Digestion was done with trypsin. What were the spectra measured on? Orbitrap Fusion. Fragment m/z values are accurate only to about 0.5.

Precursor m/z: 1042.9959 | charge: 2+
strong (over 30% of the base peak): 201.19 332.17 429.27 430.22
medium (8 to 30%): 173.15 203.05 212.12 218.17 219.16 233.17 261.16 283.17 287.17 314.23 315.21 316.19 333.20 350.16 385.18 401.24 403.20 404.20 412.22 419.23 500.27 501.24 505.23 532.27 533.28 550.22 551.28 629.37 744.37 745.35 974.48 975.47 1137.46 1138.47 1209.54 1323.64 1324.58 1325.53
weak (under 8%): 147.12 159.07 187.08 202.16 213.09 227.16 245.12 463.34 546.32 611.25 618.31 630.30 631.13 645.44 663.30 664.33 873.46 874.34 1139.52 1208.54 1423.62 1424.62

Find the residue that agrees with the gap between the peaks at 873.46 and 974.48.
Spacing 101.02 -> threonine (T), residue mass 101.05.

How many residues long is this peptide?
19 residues in total.

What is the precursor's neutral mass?
2083.977 Da, i.e. (m/z − 1.00728) × 2.

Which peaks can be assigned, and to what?
y1 = 147.12; a2 = 173.15; b2 = 201.19; y2 = 218.17; y3-H2O or b3-H2O = 314.23; y3 or b3 = 332.17; b4-H2O = 385.18; b4 = 403.20; y4-NH3 = 412.22; y4 = 429.27; y5 = 500.27; y5+i = 501.24; b5-H2O = 532.27; b5 = 550.22; y6-H2O = 611.25; y6 = 629.37; y6+i = 630.30; b6-H2O = 645.44; b6 = 663.30; y7 or b7-H2O = 744.37; y8 = 873.46; y9 = 974.48; y9+i = 975.47; y10 = 1137.46; y11 = 1208.54; y12 or b12-H2O = 1323.64

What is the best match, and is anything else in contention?
SLMAFLVDAYTEDEAPNAK
Certainty: 98%